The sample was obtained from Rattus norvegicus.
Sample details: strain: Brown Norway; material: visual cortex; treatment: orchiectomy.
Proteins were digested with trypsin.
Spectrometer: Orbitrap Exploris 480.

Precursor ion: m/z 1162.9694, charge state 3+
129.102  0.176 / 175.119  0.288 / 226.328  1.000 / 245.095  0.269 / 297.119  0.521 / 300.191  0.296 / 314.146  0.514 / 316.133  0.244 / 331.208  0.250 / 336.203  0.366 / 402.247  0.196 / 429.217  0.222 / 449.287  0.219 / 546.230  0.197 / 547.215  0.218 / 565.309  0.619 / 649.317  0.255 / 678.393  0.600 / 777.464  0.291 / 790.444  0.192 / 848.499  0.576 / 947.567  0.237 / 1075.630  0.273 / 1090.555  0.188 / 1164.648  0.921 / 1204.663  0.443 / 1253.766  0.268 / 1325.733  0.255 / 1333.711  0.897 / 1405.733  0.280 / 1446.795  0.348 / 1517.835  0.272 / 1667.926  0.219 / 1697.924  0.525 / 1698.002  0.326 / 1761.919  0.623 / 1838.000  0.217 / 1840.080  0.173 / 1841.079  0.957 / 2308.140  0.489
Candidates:
1) VVHLLNDQHLGVVTAATSLITTLAQKNPEEFK	tentative
Neutral mass: 3485.886 Da
Fragment matches:
y1-H2O+: 129.102
b3+: 336.203
b4+: 449.287
y5+: 649.317
y9+: 1090.555
b12+: 1325.733
y12+: 1405.733
b16+: 1667.926
b18-H2O+: 1838.000
Probably mixed in: QGQYSPM[+15.9949]AIEEQVAVIYAGVR (2+, m/z 1163.08): y1+ 175.119, b3+ 314.146, y3+ 331.208, y4+ 402.247, y5+ 565.309, y6+ 678.393, y7+ 777.464, y8+ 848.499, y9+ 947.567, y10+ 1075.630, y11+ 1204.663, y12+ 1333.711, y13+ 1446.795, y14+ 1517.835, y16+ 1761.919